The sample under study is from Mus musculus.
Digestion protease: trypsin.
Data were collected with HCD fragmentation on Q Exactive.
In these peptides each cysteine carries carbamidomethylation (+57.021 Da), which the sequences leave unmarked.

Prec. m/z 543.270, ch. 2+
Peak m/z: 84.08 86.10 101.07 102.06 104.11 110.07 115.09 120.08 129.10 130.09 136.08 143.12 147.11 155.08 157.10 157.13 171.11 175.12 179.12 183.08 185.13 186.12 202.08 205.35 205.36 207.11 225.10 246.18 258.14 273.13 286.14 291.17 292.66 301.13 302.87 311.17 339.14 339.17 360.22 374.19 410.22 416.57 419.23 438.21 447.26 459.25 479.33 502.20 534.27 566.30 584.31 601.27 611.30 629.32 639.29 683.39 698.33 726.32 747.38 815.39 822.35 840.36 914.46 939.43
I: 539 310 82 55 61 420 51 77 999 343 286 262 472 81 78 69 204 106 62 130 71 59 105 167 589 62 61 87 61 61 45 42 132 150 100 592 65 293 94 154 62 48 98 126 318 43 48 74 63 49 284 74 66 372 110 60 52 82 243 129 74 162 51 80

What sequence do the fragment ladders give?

The precursor ion (m/z 543.270, charge 2+) has a neutral mass of 1084.525 Da.

y series, C-terminal end first, starting from the mass of water plus a proton (19.018):
y1 147.11: +128.09 = K
y2 246.18: +99.07 = V
y3 360.22: +114.04 = N
y4 447.26: +87.04 = S
y5 584.31: +137.05 = H
y6 747.38: +163.07 = Y
From the final y ion to the whole peptide (MH+): 338.15 = a gap, not read here

Start at 1.007 (a proton) and follow the b series from the N-terminus:
b? 183.08: +182.07 = a gap, not read here
b? 339.17: +156.09 = a mass that would fit R, or G + V
b? 639.29: +300.12 = a mass that would fit H + Y, or N + W
b? 726.32: +87.03 = S
b? 840.36: +114.04 = N
b? 939.43: +99.07 = V
From the final b ion to the whole peptide (MH+ minus water): 128.09 = K

These singly charged ions give only part of the sequence: [182.07][156.09]YHSNVK.

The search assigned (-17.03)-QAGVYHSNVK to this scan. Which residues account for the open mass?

182.07 Da is (-17.03)-QA, whose residues add up to 182.069.
156.09 Da is GV, whose residues add up to 156.090.
Its calculated mass is 1084.530 Da, and the precursor gives 1084.525.

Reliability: secure, 99%
Fragment matches: 129.10 [y1-H2O+]; 311.17 [a4+]; 84.08 [immonium K-NH3]; 147.11 [y1+]; 110.07 [immonium H]; 130.09 [y1-NH3+]; 447.26 [y4+]; 339.17 [b4+]; 136.08 [immonium Y]; 584.31 [y5+]; 747.38 [y6+]; 840.36 [b8+]; 374.19 [y6++]; 292.66 [y5++]; 183.08 [b2+]; 438.21 [int HSNV]; 639.29 [b6+]; 360.22 [y3+]; 246.18 [y2+]; 101.07 [immonium Q]; 726.32 [b7+]; 155.08 [a2+]; 939.43 [b9+]; 822.35 [b8-H2O+]; 502.20 [int YHSN]; 339.14 [int HSN]; 534.27 [precursor-H2O++]; 698.33 [a7+]; 566.30 [y5-H2O+]